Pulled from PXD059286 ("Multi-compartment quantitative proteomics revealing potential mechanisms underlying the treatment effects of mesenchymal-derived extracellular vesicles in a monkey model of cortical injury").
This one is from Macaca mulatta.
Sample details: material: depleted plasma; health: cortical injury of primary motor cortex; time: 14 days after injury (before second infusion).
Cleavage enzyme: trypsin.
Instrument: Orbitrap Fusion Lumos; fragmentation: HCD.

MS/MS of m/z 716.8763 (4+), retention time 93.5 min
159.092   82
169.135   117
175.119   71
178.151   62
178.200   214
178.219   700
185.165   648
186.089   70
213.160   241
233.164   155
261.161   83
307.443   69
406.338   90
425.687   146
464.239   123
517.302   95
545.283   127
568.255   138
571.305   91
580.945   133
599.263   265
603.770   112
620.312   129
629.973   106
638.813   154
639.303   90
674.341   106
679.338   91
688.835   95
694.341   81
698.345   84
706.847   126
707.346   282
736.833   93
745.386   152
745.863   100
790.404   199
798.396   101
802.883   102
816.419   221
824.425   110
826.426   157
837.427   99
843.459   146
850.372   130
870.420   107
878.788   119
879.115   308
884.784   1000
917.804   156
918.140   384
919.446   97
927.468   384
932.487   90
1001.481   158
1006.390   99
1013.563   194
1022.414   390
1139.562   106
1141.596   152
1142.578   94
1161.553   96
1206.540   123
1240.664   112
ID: IVGGTASVRGEWPWQVTLHTTSPTQR
Posterior probability: 90%
Modifications: none
Precursor error: +1.1 ppm
Explained intensity: 37%
Bond coverage: 8 of 25
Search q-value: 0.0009
Stretches of unproven order: G3-W12, P13-Q15, T17-L18, T20-Q25
Peak annotations: y1 (175.119); y7 (790.404); y8 (927.468); y8++ (464.239); y10 (1141.596); y10++ (571.305); y11 (1240.664); y14++ (826.426); y24+++ (884.784); y25+++ (917.804); b2 (213.160); a2 (185.165); internal EWPW (599.263); immonium W (159.092); y25+++ M+1 (918.140)